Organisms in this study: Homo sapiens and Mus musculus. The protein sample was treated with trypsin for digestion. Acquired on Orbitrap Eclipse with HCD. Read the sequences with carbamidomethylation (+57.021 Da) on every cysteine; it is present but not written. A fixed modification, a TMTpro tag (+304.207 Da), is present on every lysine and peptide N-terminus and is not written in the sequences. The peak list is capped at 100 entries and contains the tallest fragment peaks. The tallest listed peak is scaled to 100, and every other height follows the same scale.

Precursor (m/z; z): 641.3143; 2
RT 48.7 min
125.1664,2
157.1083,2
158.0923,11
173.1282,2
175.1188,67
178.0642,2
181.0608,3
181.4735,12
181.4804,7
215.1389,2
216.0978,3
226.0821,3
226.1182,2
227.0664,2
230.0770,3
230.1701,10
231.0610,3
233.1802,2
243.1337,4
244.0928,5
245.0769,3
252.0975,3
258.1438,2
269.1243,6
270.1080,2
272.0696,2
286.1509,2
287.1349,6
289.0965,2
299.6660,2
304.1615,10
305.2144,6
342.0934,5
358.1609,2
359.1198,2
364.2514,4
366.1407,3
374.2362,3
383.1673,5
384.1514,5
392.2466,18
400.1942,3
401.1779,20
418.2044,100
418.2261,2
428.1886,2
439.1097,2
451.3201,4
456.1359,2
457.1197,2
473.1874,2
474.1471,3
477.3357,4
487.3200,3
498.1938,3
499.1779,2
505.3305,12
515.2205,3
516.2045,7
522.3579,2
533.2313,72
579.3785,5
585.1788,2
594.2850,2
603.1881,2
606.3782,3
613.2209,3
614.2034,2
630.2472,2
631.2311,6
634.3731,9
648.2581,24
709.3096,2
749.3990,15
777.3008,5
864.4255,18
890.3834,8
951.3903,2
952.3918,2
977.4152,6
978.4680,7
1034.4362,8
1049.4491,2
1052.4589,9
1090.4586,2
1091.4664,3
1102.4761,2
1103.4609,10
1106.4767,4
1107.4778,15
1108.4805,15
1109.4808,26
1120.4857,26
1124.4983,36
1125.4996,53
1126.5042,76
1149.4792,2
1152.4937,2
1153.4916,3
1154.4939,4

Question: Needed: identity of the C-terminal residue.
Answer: R (arginine).

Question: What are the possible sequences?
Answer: SLEDDNER
Match probability: 99%

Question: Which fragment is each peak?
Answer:
y3 418.20
y4 533.23
y1 175.12
y5 648.26
y3-NH3 401.18
b5 864.43
b1 392.25
b4 749.40
b2 505.33
y1-NH3 158.09
y2 304.16
b3 634.37
y7 890.38
y4-NH3 516.20
b6 978.47
y2-NH3 287.13
whole tag 305.21
y5-NH3 631.23
internal NE 244.09
y6 777.30
internal LE 243.13
a2 477.34
a1 364.25
internal DN 230.08
internal NE-H2O 226.08
internal EDDN 474.15
y3-H2O 400.19
y4-H2O 515.22
internal DD 231.06
b2-H2O 487.32
internal ED 245.08
a3 606.38
internal NE-CO 216.10
internal LED 358.16
internal ED-H2O 227.07
internal LEDD 473.19
y1-H2O 157.11
internal DNE 359.12
y5-H2O 630.25
y2-H2O 286.15
internal LE-CO 215.14

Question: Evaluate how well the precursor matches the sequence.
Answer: Against the calculated m/z of 641.3157, the error is -2.2 ppm.

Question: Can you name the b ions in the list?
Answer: b1, b2, b3, b4, b5 and b6.

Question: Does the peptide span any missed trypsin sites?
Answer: Missed cleavages: none.